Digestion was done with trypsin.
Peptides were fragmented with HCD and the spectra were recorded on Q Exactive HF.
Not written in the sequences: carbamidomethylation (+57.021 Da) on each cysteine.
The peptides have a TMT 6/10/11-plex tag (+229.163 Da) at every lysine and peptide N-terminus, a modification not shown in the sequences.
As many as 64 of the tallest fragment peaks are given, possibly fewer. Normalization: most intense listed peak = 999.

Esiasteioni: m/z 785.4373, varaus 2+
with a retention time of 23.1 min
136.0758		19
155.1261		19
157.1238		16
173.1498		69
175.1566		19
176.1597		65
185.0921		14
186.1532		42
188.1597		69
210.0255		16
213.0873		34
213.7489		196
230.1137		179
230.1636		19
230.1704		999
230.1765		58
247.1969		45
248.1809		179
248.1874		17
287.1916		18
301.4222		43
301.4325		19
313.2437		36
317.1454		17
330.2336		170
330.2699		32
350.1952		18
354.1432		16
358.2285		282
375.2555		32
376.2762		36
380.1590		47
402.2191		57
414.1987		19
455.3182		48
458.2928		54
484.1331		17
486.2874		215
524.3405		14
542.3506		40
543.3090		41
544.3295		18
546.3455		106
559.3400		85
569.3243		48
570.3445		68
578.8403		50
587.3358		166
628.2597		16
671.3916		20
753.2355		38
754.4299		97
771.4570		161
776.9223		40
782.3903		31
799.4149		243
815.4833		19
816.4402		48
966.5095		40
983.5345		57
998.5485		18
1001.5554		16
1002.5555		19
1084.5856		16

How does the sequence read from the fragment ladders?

Precursor record: m/z 785.4373 | charge 2+ | neutral mass 1568.860 Da.

Start at 19.018 (water plus a proton) and follow the y series from the C-terminus:
y2 230.1137: +211.0959 = a gap consistent with N + P
y3 317.1454: +87.0317 = S
y4 414.1987: +97.0533 = P
y5 771.4570: +357.2583 = K(+229.16)
y7 983.5345: +212.0775 = a gap consistent with D + P
y8 1084.5856: +101.0511 = T
End of the y ladder to MH+: 485.28 = perhaps Q + Q, after taking off the terminal +229.16

b series, read from the N-terminus, beginning at a proton (1.007):
b1 358.2285: +357.2212 = Q with the terminal +229.16
b2 486.2874: +128.0589 = Q
b3 587.3358: +101.0484 = T
b5 799.4149: +212.0791 = a gap consistent with D + P

Putting the steps together: QQT<212.0791>KPS<211.0959>. This is not a full sequence.

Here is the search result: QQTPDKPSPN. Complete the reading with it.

PD weighs 212.080, for the gap of 212.0791.
PN weighs 211.096, for the gap of 211.0959.
Total: 1568.856 Da calculated, 1568.860 Da from the precursor.

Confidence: 0.99
Assigned peaks: y2 230.1137; y3 317.1454; y4 414.1987; y5 771.4570; y7 983.5345; y8 1084.5856; b1 358.2285; b2 486.2874; b3 587.3358; b5 799.4149; b6²⁺ 578.8403; y2-NH3 213.0873; y5-NH3 754.4299; y7-NH3 966.5095; b3-H2O 569.3243; b5-NH3 782.3903; a1 330.2336; a2 458.2928; a3 559.3400; precursor-NH3²⁺ 776.9223; internal-PS 185.0921; internal-KP 455.3182; internal-KPS-H2O 524.3405; internal-KPS 542.3506; internal-PDK 570.3445; internal-TPDK 671.3916; cleaved tag 230.1704